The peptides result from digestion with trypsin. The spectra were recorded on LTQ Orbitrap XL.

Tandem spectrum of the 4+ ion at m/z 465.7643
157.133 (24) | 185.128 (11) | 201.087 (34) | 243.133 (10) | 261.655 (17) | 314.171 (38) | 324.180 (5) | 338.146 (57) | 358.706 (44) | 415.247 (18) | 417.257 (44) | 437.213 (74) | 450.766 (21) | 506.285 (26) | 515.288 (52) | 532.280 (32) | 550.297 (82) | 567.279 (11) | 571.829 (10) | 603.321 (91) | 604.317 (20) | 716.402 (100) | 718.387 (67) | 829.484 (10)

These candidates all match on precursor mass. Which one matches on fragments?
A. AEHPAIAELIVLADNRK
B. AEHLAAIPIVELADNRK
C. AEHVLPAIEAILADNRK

Candidate C: AEHVLPAIEAILADNRK.

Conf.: high, 99%
Ions assigned: 157.133 int AI-CO | 185.128 int AI | 201.087 b2 | 243.133 int IE | 314.171 int AIE | 324.180 b6++ | 338.146 b3 | 358.706 y6++ | 415.247 y7++ | 417.257 y3 | 437.213 b4 | 450.766 y8++ | 506.285 y9-H2O++ | 515.288 y9++ | 532.280 y4 | 550.297 b5 | 571.829 y10++ | 603.321 y5 | 716.402 y6 | 718.387 b7 | 829.484 y7